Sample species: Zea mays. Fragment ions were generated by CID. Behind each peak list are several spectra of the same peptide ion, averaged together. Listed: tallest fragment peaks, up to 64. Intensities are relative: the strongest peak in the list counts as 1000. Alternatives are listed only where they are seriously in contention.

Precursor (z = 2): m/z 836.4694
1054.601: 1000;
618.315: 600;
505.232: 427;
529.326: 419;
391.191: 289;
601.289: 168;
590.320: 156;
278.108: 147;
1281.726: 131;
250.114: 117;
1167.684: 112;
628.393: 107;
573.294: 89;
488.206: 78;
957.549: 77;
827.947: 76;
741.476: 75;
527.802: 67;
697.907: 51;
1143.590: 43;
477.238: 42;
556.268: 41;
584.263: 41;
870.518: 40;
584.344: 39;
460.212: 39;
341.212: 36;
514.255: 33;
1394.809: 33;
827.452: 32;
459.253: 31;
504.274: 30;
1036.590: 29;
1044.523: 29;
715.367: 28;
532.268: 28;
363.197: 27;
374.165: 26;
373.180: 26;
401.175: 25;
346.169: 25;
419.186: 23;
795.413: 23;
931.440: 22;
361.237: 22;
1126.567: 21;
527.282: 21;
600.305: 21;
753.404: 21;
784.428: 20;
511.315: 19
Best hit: NYLNLPSEIVPATLK
Chance of being right: 99%
Mods: none
Formula: C77H126N18O23
Theoretical neutral mass: 1670.9243 Da
Explained intensity: 91%
Bonds covered: 10 of 14
Order not shown by the fragments: N1-Y2, P11-A12, T13-K15
Assignments:
m/z 361.24: y3
m/z 529.33: y5
m/z 628.39: y6
m/z 741.48: y7
m/z 870.52: y8
m/z 957.55: y9
m/z 1054.60: y10
m/z 527.80: y10++
m/z 1167.68: y11
m/z 584.34: y11++
m/z 1281.73: y12
m/z 1394.81: y13
m/z 697.91: y13++
m/z 278.11: b2
m/z 391.19: b3
m/z 505.23: b4
m/z 618.32: b5
m/z 715.37: b6
m/z 931.44: b8
m/z 1044.52: b9
m/z 1143.59: b10
m/z 511.32: y5-H2O
m/z 1036.59: y10-H2O
m/z 373.18: b3-H2O
m/z 374.17: b3-NH3
m/z 488.21: b4-NH3
m/z 600.31: b5-H2O
m/z 601.29: b5-NH3
m/z 1126.57: b10-NH3
m/z 250.11: a2
m/z 363.20: a3
m/z 477.24: a4
m/z 590.32: a5
m/z 827.45: p-H2O++
m/z 827.95: p-NH3++
m/z 341.21: int(LNL)
m/z 504.27: int(YLNL)